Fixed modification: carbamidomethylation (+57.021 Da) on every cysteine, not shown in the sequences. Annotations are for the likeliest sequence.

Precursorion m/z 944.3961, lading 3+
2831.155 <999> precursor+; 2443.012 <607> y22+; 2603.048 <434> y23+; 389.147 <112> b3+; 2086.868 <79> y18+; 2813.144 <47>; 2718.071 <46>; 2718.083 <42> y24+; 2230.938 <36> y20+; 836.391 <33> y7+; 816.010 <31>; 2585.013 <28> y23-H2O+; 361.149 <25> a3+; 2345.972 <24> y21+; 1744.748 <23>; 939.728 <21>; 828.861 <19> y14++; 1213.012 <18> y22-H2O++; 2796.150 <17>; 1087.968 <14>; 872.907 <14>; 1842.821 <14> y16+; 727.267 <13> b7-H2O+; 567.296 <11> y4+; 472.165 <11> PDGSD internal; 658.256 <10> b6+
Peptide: IDCPDGSDEVSCVDACSKPGDFLCK [90%]
Mods: only the fixed ones
Elemental formula: C114H179N31O45S4
Calculated mass: 2830.1554 Da
Precursor error: +3.9 ppm
Share of listed intensity explained: 92%
Source protein: Low-density lipoprotein receptor-related protein 2 isoform X1 (si:dkey-88l16.3, A0A9R0A8Y0)
Precursor neutral mass: 2830.166 Da

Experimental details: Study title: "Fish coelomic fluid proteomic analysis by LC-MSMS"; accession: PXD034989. Protein digestion was performed with trypsin. These spectra were measured on timsTOF Pro.